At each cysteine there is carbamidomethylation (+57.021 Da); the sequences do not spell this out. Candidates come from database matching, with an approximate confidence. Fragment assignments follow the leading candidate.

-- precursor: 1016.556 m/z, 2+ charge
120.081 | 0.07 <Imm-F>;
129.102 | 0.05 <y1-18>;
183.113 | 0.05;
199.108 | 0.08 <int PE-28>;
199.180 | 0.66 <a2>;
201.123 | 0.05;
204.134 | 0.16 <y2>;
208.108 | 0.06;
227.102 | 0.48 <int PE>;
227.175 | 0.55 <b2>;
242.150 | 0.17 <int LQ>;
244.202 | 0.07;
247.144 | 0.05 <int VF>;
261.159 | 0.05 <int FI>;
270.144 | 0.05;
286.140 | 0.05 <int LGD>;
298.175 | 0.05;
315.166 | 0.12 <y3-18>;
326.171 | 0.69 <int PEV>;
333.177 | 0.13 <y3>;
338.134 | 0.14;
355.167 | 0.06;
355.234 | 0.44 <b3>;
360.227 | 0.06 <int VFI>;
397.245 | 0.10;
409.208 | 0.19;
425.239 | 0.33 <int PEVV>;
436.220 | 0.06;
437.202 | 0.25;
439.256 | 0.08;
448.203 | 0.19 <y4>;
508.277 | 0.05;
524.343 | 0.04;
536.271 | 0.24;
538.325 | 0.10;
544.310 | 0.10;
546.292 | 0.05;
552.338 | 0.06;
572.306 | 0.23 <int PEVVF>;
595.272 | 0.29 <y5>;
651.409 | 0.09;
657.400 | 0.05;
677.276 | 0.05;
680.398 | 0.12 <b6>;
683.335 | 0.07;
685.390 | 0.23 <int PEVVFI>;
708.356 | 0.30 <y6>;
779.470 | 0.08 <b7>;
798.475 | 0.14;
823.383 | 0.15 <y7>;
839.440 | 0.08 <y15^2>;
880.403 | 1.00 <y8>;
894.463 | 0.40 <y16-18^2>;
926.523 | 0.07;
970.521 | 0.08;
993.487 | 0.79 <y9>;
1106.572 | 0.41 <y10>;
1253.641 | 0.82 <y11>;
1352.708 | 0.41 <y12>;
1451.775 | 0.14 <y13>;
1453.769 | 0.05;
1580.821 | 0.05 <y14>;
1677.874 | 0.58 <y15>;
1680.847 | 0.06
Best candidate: LLQPEVVFILGDIFDEGK
Assignment confidence: 99%
Modified residues: none | Molecular formula: C96H150N20O28 | Monoisotopic mass: 2031.0928 Da | Explained intensity: 81% | Bond coverage: 15 of 17 | From protein: Metallophosphoesterase 1 (MPPE1, Q53F39) | Species: Homo sapiens | Neutral mass: 2031.097 Da

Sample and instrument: The sample under study is from Homo sapiens. Note that fragmentation was by HCD.